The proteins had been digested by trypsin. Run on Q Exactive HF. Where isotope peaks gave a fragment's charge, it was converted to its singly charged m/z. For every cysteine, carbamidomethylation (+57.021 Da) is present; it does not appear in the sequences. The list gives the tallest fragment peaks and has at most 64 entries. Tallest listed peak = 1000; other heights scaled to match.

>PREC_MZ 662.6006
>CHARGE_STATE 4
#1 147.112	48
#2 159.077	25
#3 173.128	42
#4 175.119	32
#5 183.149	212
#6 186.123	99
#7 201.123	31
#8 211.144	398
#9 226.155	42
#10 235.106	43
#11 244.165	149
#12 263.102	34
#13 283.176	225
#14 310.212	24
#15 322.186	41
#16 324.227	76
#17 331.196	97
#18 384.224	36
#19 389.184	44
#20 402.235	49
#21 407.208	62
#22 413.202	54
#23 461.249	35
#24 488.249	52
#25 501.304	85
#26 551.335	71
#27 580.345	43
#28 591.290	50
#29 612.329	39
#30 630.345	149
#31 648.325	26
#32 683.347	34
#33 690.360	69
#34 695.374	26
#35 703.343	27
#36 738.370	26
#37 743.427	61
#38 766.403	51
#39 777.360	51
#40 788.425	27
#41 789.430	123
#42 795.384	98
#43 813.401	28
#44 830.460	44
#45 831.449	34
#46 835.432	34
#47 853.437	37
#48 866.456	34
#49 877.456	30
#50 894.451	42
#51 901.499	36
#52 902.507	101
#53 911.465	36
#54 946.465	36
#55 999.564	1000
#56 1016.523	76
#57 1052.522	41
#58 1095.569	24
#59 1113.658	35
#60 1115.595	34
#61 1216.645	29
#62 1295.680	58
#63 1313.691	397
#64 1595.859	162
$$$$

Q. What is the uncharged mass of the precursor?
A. It is 2646.373 Da, since (m/z − 1.00728) × 4 gives that value.

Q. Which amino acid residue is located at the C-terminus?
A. Residue: lysine (K).

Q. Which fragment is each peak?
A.
1313.691  y13
283.176  int PGK
1595.859  y16
630.345  y6
244.165  y2
789.430  y16-H2O++
795.384  b7
331.196  y3
501.304  y5
1016.523  y10
407.208  b3
743.427  y7
1295.680  y13-H2O
413.202  int PTVD
488.249  int PSFGV
591.290  b5
402.235  y4
147.112  y1
830.460  y8
389.184  int PSFG
580.345  int PGKPTV
894.451  b8
226.155  y2-H2O
1052.522  b10
612.329  y6-H2O
384.224  y4-H2O
901.499  y9
866.456  a8
1115.595  y11
1216.645  y12
738.370  b6

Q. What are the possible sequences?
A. FKMPSFGVSAPGKPTVDASLEVASPK
ID confidence: high

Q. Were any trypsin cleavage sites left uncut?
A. Yes, 1; the enzyme did not cut after K2.

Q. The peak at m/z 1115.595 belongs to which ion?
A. m/z 1115.595: y11, the last 11 residues (VDASLEVASPK), charge 1+.

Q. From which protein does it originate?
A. Protein AHNAK2 isoform X2 (Ahnak2, A0A9J7FZR3), residues 969 to 994.